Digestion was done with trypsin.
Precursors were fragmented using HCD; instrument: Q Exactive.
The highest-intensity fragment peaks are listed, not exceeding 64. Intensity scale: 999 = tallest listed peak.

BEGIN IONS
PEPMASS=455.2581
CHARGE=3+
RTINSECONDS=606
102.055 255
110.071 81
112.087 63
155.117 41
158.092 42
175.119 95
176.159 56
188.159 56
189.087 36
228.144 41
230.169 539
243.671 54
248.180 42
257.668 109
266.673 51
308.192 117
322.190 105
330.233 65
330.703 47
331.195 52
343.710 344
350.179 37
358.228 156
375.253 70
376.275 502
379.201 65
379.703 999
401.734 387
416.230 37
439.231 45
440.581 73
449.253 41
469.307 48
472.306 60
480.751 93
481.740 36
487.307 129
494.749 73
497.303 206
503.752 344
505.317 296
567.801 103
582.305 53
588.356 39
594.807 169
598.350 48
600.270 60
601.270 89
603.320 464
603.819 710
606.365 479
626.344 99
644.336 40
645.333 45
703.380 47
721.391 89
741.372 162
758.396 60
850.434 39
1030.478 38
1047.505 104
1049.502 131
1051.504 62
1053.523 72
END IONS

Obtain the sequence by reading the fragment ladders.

At charge 3+, a precursor m/z of 455.2581 gives a neutral mass of 1362.752 Da.

Starting from water plus a proton (19.018), the y series reads from the C-terminus:
y1 376.275: +357.257 = K(+229.16)
y2 505.317: +129.042 = E
y3 606.365: +101.048 = T
y4 721.391: +115.026 = D
y5 850.434: +129.043 = E
Going from the last y ion to the whole peptide (MH+): 513.33 = a gap consistent with Q + R, after taking off the terminal +229.16

The b ions, taken from the N-terminus, build up from a proton (1.007):
b1 358.228: +357.221 = Q with the terminal +229.16
b 758.396: +400.168 = residues not identified by this step
Final b -> MH+ less water: 587.35 = residues not identified by this step

From b 358.228, y 850.434 and the neutral mass: 156.11 = R

matched_peptide = (tmt)-QREDTEK(tmt); calculated_mass = 1362.751 Da.

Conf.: high, 99%
Ion assignments: 102.055 -> imm. E; 112.087 -> imm. R-NH3; 230.169 -> intact tag; 257.668 -> b2(2+); 322.190 -> b3(2+); 330.233 -> a1; 358.228 -> b1; 376.275 -> y1; 379.703 -> b4(2+); 449.253 -> prec-H2O(3+); 487.307 -> y2-H2O; 494.749 -> b6(2+); 497.303 -> b2-NH3; 505.317 -> y2; 588.356 -> y3-H2O; 606.365 -> y3; 626.344 -> b3-NH3; 703.380 -> y4-H2O; 721.391 -> y4; 741.372 -> b4-NH3; 758.396 -> b4; 850.434 -> y5